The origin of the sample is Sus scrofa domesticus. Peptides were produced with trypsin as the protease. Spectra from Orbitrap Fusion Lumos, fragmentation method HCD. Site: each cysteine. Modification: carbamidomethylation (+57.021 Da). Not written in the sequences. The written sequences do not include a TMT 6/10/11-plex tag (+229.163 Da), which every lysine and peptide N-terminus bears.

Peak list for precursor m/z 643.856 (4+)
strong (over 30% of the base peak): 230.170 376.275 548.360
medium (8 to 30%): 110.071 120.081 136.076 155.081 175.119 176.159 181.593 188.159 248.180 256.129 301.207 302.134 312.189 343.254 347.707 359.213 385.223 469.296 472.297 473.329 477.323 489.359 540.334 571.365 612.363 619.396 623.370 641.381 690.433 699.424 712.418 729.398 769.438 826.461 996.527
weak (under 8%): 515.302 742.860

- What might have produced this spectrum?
  APAATAGGTSLPASESGLNAAATK
Posterior probability: 0.99

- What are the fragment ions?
  230.170 = cleaved tag, 256.129 = int(PAS), 301.207 = b1, 376.275 = y1, 469.296 = b3, 477.323 = y2, 540.334 = b4, 548.360 = y3, 619.396 = y4, 623.370 = b5-H2O, 641.381 = b5, 690.433 = y5, 712.418 = b6, 769.438 = b7, 826.461 = b8, 996.527 = b10-H2O

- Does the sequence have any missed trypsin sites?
  None were missed.

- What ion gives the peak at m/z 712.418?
  The peak at m/z 712.418 is the ion b6, which here means the first 6 residues (APAATA), charge 1+.